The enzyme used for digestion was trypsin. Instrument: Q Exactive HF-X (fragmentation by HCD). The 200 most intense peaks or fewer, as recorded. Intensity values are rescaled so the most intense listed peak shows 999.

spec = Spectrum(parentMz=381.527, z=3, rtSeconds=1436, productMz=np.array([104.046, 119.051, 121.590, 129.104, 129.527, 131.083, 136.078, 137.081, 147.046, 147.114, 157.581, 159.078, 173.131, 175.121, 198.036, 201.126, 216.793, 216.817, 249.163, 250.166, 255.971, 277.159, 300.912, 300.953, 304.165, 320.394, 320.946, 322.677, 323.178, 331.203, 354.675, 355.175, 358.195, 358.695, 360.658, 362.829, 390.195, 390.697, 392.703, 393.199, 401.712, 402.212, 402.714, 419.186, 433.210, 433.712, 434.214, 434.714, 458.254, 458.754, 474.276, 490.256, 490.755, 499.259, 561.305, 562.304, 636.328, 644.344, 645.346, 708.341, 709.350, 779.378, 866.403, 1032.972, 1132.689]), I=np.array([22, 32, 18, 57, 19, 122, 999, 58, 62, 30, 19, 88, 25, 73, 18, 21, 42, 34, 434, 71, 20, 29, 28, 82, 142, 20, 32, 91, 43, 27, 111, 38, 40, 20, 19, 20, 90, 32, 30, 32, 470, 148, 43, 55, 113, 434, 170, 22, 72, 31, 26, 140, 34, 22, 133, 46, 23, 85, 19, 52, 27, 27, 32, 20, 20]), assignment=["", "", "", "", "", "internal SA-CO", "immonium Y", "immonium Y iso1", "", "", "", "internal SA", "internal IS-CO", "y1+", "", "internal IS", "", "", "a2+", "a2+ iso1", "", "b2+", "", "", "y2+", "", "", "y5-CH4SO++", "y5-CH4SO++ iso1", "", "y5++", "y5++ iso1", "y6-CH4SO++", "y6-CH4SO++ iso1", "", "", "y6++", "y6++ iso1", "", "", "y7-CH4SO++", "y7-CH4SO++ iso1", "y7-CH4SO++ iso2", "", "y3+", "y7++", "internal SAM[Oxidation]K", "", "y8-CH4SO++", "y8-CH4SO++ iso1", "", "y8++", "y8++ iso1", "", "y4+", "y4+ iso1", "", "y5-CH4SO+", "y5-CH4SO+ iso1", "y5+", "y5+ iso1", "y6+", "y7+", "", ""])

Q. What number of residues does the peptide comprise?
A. A total of 9 residues.

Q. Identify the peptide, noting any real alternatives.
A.
1. YISAM[Oxidation]KEER	firm

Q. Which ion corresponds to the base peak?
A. For m/z 136.078, the assignment is immonium Y: the immonium ion of tyrosine.

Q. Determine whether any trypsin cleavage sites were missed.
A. The missed-cleavage count is 1, with no cut after K6.

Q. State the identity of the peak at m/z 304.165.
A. The peak at m/z 304.165 belongs to y2+, i.e. the last 2 residues (ER), charge 1+.